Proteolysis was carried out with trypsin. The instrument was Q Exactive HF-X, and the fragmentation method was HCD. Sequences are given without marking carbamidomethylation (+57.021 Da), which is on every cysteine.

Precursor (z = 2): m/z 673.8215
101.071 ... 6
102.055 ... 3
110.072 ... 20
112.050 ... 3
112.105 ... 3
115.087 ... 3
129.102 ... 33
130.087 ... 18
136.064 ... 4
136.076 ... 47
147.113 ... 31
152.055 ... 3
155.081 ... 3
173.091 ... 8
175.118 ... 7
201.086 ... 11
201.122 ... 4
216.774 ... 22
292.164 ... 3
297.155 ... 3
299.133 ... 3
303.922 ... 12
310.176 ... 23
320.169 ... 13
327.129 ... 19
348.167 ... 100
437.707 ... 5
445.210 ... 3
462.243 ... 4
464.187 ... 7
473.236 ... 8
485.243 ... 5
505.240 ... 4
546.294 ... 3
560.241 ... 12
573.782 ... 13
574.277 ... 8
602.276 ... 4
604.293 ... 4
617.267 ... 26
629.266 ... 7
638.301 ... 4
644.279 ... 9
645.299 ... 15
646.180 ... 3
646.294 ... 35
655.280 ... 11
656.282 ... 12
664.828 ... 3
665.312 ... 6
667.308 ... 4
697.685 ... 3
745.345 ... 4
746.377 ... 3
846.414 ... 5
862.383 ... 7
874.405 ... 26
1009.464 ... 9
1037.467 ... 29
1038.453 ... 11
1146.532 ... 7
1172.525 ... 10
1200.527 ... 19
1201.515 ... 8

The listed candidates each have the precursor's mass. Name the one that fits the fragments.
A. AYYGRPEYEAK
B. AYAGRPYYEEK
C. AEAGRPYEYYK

Result: C, AEAGRPYEYYK. Per candidate, the matched b and y ions number 3 for A, 3 for B and 13 for C.

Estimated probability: 99%
Fragment annotation:
147.11 → y1
310.18 → y2
473.24 → y3
602.28 → y4
862.38 → y6
573.78 → y9^2+
638.30 → y10^2+
201.09 → b2
485.24 → b5
874.41 → b8
437.71 → b8^2+
1037.47 → b9
1200.53 → b10
129.10 → y1-18
130.09 → y1-17
292.16 → y2-18
173.09 → a2
1009.46 → a9
1172.53 → a10
664.83 → parent-18^2+
665.31 → parent-17^2+
102.06 → immonium E
136.08 → immonium Y